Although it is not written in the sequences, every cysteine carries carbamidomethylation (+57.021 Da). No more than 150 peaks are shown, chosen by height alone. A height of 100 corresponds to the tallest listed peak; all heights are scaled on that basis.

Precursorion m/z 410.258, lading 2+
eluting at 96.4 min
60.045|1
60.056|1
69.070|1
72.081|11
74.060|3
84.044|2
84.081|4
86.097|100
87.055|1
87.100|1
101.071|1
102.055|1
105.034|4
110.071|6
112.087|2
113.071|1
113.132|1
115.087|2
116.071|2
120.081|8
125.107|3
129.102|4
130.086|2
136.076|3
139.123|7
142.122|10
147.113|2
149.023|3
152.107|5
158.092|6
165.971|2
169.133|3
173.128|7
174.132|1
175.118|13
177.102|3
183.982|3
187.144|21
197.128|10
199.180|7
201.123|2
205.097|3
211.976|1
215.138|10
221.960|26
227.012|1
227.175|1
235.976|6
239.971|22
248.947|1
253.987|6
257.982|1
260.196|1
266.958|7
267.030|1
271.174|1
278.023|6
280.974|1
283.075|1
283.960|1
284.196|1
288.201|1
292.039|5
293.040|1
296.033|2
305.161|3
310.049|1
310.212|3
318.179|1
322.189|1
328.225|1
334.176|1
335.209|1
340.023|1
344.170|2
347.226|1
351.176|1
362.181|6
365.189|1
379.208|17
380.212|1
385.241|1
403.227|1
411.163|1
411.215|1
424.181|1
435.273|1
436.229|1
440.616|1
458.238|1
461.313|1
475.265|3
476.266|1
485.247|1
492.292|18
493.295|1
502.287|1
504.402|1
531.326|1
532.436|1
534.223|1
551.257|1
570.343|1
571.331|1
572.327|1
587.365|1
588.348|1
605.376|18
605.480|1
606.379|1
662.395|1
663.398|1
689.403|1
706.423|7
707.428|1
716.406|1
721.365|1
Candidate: LTLIGFR
Confidence: confident, 99%
Modifications: none
Calculated mass: 818.5014 Da
Explained intensity: 57%
Cleavages seen: 6 of 6
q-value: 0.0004
Neutral mass: 818.501 Da
Order not fixed by the main ion series: none
Peak identities:
imm(T) 74.060
imm(L/I) 86.097
imm(L/I) M+1 87.100
imm(R-NH3) 112.087
imm(F) 120.081
y1-NH3+ 158.092
y1+ 175.118
int(GF-CO) 177.102
a2+ 187.144
b2-H2O+ 197.128
int(LI-CO) 199.180
int(GF) 205.097
b2+ 215.138
int(LI) 227.175
int(LIG) 284.196
y2-NH3+ 305.161
b3-H2O+ 310.212
int(IGF) 318.179
y2+ 322.189
b3+ 328.225
y3-NH3+ 362.181
y3+ 379.208
y3+ M+1 380.212
int(TLIG) 385.241
y4-NH3+ 475.265
y4-NH3+ M+1 476.266
y4+ 492.292
y4+ M+1 493.295
y5-NH3+ 588.348
y5+ 605.376
y5+ M+1 606.379
y6-NH3+ 689.403
y6+ 706.423
y6+ M+1 707.428

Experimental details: Sample: Schistosoma mansoni. Conditions of this sample: material: male posterior third (back end); time: adult, 45 days after mouse infection; sex: male. Enzymatic digestion was performed using trypsin.